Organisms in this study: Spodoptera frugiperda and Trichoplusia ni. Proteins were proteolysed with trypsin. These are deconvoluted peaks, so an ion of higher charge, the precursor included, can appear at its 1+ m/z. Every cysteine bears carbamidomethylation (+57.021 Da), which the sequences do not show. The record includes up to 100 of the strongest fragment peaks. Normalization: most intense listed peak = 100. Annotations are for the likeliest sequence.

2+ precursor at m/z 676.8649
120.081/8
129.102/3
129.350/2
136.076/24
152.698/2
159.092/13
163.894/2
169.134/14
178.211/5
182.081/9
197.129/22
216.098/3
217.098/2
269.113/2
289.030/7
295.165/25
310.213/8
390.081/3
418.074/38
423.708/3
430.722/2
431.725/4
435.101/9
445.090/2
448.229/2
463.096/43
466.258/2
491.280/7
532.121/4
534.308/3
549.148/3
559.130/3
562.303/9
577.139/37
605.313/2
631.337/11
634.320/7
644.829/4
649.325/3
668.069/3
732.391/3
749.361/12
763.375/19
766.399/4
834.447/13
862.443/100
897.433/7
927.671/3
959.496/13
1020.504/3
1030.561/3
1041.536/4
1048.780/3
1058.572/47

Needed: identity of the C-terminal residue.
Tyrosine (Y)

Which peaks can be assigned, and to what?
y1 182.08, y2 295.17, b5 562.30, b6 649.33, b8 763.38, b9 862.44, b9²⁺ 431.73, b10 959.50, b11 1058.57, a5 534.31, a9 834.45, int(VP-CO) 169.13, int(VP) 197.13, int(PVL) 310.21, immonium Y 136.08

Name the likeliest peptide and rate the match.
LPDHVSGGVPVLY
Posterior probability: 99%